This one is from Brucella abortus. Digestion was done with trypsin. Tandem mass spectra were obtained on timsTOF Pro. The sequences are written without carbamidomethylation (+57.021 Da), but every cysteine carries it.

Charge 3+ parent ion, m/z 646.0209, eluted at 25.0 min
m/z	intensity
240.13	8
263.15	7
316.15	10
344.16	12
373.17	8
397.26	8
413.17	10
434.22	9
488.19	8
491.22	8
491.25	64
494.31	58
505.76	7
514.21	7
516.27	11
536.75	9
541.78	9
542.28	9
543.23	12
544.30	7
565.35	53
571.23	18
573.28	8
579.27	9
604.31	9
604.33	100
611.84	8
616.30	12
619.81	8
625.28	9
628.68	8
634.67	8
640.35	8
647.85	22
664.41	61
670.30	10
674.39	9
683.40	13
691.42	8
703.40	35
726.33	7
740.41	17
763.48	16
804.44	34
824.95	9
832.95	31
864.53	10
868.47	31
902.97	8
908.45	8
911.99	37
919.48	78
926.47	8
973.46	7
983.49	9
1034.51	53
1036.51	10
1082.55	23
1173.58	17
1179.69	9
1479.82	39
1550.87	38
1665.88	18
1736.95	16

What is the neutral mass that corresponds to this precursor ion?
It is 1935.041 Da, since (m/z − 1.00728) × 3 gives that value.

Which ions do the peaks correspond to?
344.16 internal-SANA | 397.26 y3 | 494.31 y4 | 565.35 y5 | 640.35 prec-NH3+++ | 664.41 y6 | 674.39 y13-NH3++ | 740.41 y14++ | 763.48 y7 | 832.95 y16++ | 864.53 y8 | 868.47 y17++ | 902.97 y18-H2O++ | 911.99 y18++ | 926.47 b10-NH3 | 1173.58 b12 | 1179.69 y11 | 1479.82 y14 | 1550.87 y15

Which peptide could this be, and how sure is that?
{"LSANADGKVSETVVAPHLK": "high, 99%"}
Apparently also in the isolation window: GSLDDTVIGEGTK, charge 2, m/z 646.32; its peaks: 491.25 y5 | 604.33 y6 | 703.40 y7 | 804.44 y8 | 919.48 y9 | 1034.51 y10